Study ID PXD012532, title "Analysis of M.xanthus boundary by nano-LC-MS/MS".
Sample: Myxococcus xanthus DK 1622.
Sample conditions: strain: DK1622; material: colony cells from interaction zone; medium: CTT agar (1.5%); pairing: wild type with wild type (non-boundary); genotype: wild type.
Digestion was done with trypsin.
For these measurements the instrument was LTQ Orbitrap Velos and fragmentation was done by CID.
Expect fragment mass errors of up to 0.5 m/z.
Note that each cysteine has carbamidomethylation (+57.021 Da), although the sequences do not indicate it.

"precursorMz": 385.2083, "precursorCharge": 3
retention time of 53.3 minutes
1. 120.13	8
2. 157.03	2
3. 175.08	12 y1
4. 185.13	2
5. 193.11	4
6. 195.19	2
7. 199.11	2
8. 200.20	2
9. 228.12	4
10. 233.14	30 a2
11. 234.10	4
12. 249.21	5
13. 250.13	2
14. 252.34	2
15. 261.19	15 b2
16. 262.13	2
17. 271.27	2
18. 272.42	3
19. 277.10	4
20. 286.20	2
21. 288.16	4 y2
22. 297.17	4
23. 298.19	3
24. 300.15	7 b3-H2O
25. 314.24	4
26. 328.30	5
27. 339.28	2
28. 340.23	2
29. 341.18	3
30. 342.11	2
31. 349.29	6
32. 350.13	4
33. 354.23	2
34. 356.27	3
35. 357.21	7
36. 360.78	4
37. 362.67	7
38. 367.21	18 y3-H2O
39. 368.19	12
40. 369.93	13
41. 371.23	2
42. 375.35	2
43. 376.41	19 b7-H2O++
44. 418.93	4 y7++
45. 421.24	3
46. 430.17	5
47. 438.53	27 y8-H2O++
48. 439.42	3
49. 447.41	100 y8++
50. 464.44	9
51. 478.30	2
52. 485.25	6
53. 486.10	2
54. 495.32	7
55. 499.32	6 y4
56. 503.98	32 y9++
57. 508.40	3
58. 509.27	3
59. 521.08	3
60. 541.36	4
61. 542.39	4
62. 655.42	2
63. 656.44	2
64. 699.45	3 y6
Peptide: FLGHAENPLR 0.99
PTMs: none
Calculated mass: 1152.6040 Da
Error: -0.8 ppm
Explained intensity: 59%
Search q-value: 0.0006
Protein match: Type 1 encapsulin shell protein EncA (encA, Q1D6H4)
Position in protein: 4-13
Neutral mass: 1152.603 Da